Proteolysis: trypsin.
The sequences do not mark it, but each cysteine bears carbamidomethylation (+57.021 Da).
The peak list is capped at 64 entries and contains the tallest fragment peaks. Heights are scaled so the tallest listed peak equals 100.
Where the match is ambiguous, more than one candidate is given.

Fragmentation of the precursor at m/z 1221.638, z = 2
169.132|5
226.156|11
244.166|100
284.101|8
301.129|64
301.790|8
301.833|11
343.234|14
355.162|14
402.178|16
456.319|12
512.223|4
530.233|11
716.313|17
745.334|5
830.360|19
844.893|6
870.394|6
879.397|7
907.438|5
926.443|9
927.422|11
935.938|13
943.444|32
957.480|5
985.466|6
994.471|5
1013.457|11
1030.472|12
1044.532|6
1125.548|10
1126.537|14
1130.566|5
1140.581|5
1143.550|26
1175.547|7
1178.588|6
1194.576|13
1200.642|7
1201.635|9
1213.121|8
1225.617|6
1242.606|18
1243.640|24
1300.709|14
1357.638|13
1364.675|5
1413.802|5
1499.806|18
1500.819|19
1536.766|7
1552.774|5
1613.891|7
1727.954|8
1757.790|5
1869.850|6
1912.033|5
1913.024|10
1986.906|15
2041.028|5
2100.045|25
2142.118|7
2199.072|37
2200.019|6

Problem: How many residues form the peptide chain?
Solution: 21 residues in total.

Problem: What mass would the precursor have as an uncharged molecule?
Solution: 2441.261 Da, i.e. (m/z − 1.00728) × 2.

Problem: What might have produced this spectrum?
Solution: YHTQWNLSLVDNDTSLVLVPK
Assignment confidence: firm

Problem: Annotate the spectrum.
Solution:
mz,ion
244.166,y2
343.234,y3
456.319,y4
1200.642,y11
1499.806,y14
1913.024,y17
2142.118,y19
301.129,b2
402.178,b3
530.233,b4
716.313,b5
830.360,b6
943.444,b7
1030.472,b8
1143.550,b9
1242.606,b10
1357.638,b11
2100.045,b18
2199.072,b19
226.156,y2-H2O
512.223,b4-H2O
1013.457,b8-NH3
1125.548,b9-H2O
1126.537,b9-NH3
1225.617,b10-NH3
1757.790,b15-NH3
879.397,b15-NH3^2
1869.850,b16-H2O
935.938,b16-NH3^2
985.466,b17-NH3^2
1213.121,p-NH3^2
1500.819,y14 isotope

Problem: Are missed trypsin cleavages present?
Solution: No, none.

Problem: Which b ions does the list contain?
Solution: b2, b3, b4, b5, b6, b7, b8, b9, b10, b11, b18 and b19.